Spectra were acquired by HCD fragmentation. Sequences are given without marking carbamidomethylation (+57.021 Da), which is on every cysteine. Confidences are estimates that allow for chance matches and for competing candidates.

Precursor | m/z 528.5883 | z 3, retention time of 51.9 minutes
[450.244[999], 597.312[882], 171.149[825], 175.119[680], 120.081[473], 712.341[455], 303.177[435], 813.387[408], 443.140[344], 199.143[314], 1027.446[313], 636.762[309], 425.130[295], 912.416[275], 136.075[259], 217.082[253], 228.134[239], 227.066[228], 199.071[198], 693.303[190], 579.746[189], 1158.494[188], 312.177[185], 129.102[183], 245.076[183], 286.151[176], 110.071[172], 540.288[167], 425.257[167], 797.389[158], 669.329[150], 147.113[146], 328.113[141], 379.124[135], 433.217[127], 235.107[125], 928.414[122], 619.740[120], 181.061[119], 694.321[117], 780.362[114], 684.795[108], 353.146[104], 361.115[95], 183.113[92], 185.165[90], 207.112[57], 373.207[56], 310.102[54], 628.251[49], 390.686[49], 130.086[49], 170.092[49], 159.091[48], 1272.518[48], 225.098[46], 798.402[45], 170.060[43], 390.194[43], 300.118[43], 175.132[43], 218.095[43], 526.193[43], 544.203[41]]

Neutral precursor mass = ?
That works out to 1582.743 Da: (m/z − 1.00728) × 3.

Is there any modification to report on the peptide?
Nope.

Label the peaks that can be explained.
175.119 [y(1)+], 312.177 [y(2)+], 425.257 [y(3)+], 540.288 [y(4)+], 669.329 [y(5)+], 797.389 [y(6)+], 912.416 [y(7)+], 1027.446 [y(8)+], 1158.494 [y(9)+], 579.746 [y(9)++], 1272.518 [y(10)+], 636.762 [y(10)++], 693.303 [y(11)++], 199.143 [b(2)+], 780.362 [y(6)-NH3+], 390.194 [y(6)-H2O++], 390.686 [y(6)-NH3++], 628.251 [y(10)-NH3++], 684.795 [y(11)-NH3++], 171.149 [a(2)+], 361.115 [NMD internal], 110.071 [immonium H]

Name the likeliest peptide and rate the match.
VVINMDDQEDLHR [99%]

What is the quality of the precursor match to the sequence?
theoretical_mz=528.5876; error=+1.3 ppm.